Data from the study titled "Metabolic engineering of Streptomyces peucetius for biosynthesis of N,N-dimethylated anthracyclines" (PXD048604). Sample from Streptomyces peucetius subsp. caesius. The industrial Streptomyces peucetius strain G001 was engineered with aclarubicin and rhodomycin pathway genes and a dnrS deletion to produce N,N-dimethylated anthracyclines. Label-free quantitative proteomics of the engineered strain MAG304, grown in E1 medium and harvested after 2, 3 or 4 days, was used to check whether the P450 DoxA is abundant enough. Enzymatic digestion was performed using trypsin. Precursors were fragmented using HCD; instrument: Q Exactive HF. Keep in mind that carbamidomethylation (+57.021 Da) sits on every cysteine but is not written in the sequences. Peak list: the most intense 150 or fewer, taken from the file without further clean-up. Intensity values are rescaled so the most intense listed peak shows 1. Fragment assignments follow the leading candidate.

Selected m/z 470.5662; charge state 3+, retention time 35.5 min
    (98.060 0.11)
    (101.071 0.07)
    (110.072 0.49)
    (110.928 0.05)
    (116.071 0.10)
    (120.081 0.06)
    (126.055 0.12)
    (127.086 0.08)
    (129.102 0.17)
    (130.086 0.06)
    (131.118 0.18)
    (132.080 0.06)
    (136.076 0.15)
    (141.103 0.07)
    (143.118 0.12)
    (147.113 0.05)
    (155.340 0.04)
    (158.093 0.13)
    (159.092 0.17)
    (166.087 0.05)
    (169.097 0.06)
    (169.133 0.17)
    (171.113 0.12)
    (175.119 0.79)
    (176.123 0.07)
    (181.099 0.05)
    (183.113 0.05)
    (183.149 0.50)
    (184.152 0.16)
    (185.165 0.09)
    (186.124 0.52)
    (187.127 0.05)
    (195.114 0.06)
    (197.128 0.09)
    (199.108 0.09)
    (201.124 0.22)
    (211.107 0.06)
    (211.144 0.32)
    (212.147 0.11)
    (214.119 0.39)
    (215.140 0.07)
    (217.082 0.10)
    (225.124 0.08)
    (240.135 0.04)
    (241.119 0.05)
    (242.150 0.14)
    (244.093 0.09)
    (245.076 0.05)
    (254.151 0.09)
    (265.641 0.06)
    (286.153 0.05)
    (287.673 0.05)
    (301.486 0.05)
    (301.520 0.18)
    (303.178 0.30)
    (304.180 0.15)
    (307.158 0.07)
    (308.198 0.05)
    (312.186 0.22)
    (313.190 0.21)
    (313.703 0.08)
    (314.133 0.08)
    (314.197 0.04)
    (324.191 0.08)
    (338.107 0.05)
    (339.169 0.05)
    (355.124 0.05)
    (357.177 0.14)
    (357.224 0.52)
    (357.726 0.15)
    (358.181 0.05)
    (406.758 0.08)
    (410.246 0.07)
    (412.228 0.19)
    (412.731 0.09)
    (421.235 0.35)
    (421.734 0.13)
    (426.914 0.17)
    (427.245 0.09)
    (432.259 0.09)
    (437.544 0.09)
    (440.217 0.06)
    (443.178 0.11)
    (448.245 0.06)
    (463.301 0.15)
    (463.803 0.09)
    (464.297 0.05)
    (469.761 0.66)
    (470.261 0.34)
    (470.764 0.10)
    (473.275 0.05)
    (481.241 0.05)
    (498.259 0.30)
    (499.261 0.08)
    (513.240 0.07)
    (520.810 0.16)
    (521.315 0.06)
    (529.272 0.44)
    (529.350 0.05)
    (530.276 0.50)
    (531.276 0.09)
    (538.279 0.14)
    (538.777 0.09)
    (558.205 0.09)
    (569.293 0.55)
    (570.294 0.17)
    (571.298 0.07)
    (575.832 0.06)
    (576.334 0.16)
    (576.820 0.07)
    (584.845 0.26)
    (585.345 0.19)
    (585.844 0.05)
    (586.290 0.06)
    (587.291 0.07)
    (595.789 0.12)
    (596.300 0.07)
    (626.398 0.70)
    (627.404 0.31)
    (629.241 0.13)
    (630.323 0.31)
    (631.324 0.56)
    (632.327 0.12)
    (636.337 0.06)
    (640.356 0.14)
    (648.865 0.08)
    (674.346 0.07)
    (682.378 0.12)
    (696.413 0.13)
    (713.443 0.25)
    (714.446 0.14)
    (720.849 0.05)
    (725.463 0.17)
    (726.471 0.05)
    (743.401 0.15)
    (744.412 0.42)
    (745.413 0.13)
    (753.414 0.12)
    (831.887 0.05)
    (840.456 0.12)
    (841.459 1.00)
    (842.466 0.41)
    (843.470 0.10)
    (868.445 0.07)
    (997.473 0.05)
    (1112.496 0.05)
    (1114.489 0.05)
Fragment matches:
ion	m/z
y(1)	175.119
y(3)	498.259
y(4)	569.293
y(5)	682.378
y(6)	753.414
y(7)	868.445
y(8)	997.473
y(9)	1112.496
y(11) 3+	437.544
b(2)	197.128
y(1)-NH3	158.093
y(3)-NH3 2+	241.119
a(2)	169.133
Imm-H	110.072
Imm-W	159.092
y(1) M+1	176.123
y(3) M+1	499.261
y(4) M+1	570.294
y(4) M+2	571.298
Likeliest peptide: VPTDEDALAWHR
Reliability: 70%
Other possibilities: VPTDEDAIAWHR [30%]
Leucine and isoleucine cannot be told apart here.
Neutral mass: 1408.677 Da